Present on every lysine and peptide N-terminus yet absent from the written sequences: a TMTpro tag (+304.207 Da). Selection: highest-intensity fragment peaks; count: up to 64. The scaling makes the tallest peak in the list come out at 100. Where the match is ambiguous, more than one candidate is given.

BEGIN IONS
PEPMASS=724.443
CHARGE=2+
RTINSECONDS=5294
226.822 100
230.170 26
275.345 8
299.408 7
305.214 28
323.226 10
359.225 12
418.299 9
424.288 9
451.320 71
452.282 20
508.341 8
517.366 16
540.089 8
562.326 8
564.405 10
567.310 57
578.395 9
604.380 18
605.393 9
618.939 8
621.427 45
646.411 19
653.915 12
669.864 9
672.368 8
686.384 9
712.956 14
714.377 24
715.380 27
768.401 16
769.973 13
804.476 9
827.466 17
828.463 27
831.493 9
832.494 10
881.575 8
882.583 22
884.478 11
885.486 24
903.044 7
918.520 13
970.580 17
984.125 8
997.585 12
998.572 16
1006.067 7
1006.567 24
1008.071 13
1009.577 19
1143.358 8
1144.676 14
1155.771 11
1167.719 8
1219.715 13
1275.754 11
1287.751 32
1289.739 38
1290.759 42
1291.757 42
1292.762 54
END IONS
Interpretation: FDFLGLK, very strong
Modified residues: only the fixed ones | Calculated mass: 1446.8732 Da | Share of listed intensity explained: 26% | Bond coverage: 6 of 6 | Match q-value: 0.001 | Protein's organism: Bdellovibrio bacteriovorus | Precursor neutral mass: 1446.871 Da
Assigned peaks: intact tag at 305.214, a1 at 424.288, y1 at 451.320, b1 at 452.282, y2 at 564.405, b2 at 567.310, y3 at 621.427, a3 at 686.384, b3 at 714.377, b4 at 827.466, y5 at 881.575, b5 at 884.478

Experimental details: The sample was sourced from Bdellovibrio bacteriovorus HD100. Enzyme: trypsin. Tandem mass spectra were obtained on Orbitrap Fusion Lumos.